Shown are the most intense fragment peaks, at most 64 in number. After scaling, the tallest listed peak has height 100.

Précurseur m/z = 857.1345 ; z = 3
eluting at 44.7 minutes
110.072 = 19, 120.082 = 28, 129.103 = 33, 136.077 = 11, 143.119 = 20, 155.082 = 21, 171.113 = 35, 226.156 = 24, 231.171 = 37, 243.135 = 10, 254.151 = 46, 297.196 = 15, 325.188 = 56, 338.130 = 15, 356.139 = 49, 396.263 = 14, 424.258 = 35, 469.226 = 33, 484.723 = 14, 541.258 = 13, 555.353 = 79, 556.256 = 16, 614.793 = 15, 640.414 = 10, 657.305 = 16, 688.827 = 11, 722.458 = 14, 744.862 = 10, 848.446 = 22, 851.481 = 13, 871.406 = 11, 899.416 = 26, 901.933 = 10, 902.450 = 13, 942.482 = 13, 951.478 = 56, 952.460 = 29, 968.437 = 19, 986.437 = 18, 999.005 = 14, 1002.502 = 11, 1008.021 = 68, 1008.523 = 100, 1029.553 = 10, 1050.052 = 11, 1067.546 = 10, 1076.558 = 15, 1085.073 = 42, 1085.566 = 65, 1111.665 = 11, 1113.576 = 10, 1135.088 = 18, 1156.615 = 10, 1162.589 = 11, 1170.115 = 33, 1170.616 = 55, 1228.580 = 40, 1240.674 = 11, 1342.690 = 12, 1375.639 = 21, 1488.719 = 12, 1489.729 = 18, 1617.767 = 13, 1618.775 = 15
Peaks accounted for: 110.072 immonium H, 120.082 immonium F, 143.119 int(VA-CO), 155.082 int(PG), 171.113 int(VA), 231.171 y_2, 243.135 int(LE), 254.151 int(PGV), 325.188 int(PGVA), 338.130 b_3-H2O, 356.139 b_3, 424.258 int(PGVAV), 469.226 b_4, 484.723 b_11-H2O(2+), 541.258 b_12-H2O(2+), 555.353 y_6, 556.256 b_5, 614.793 b_13(2+), 657.305 b_6, 744.862 b_15(2+), 899.416 b_10, 901.933 b_18(2+), 942.482 b_19-H2O(2+), 951.478 b_19(2+), 968.437 b_11-H2O, 986.437 b_11, 999.005 b_20-H2O(2+), 1008.021 b_20(2+), 1008.523 b_20(2+) 13C, 1076.558 b_22-NH3(2+), 1085.073 b_22(2+), 1085.566 b_22(2+) 13C, 1170.115 b_24(2+), 1170.616 b_24(2+) 13C, 1228.580 b_13, 1375.639 b_14, 1488.719 b_15, 1489.729 b_15 13C, 1617.767 b_16, 1618.775 b_16 13C
Best hit: MSHISTGGGASLEFLEGKVLPGVAVL (prob. 0.99)
Modified residues: none
Formula: C115H189N29O35S
Monoisotopic mass: 2568.3622 Da
Share of listed intensity explained: 78%
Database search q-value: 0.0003
Measured neutral mass: 2568.382 Da
Order taken from the database: M1-H3, G7-A10, L12-E13, G17-K18, P21-G22, V23-A24, V25-L26

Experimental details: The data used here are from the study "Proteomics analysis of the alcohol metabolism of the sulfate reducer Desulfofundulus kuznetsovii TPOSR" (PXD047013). The biological source of the sample is Desulfofundulus sp. TPOSR. Cell pellets sonicated in Tris-HCl, reduced (DTT), denatured (urea), alkylated (acrylamide), protein aggregation capture on magnetic beads, trypsin digestion, C8 cleanup; nanoLC C18 50 min gradient, Orbitrap Exploris 480 MS/MS, label-free quantification. Digestion of the proteins employed trypsin. The mass spectrometer used was Orbitrap Exploris 480, with HCD as the fragmentation method.